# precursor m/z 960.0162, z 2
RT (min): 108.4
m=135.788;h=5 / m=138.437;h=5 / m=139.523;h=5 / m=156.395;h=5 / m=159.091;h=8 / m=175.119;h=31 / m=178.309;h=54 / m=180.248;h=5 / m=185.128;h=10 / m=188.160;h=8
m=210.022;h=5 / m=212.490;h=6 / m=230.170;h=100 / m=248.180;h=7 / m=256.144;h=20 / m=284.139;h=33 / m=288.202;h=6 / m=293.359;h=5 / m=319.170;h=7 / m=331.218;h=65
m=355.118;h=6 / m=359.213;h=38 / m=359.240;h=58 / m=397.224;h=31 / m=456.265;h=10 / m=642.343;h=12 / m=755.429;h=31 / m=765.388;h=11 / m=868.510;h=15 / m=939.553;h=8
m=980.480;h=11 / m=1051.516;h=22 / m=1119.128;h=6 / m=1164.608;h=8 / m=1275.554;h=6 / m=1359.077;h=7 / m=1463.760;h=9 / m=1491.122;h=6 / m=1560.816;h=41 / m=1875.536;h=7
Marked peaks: {"y1 +R": 175.119, "y2 +I": 288.202, "y3 +A": 359.240, "y6 +YQD": 765.388, "y8 +SQ": 980.480, "y9 +A": 1051.516, "y10 +L": 1164.608, "y12 +WL": 1463.760, "b1 +(tmt)-E": 359.213, "b2 +P": 456.265, "b3 +W": 642.343, "b4 +L": 755.429, "b5 +L": 868.510, "b6 +A": 939.553, "a1": 331.218, "internal LA": 185.128, "internal PW-CO": 256.144, "internal PW": 284.139, "internal PWL": 397.224, "immonium W": 159.091, "whole tag": 230.170}
Possible identities:
1) (tmt)-EPWLLASQYQDAIR (99%)
Theoretical neutral mass: 1918.0152 Da
Cleavages seen: 10 of 13
Taxon: Mus musculus
Observed mass: 1918.018 Da

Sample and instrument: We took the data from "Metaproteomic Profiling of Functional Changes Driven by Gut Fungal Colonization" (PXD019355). Origin (species): Mus musculus. Jejunal tissue lysed by bead-beating, trypsin digested, TMT 6-plex labelled, C18 nanoLC 120 min gradient, Orbitrap Fusion Lumos with MS2 and MS3 (SPS) acquisition. Sample conditions: material: jejunal tissue. Enzymatic digestion was performed using trypsin. The peptide ions were fragmented by HCD; the mass spectrometer was Orbitrap Fusion Lumos.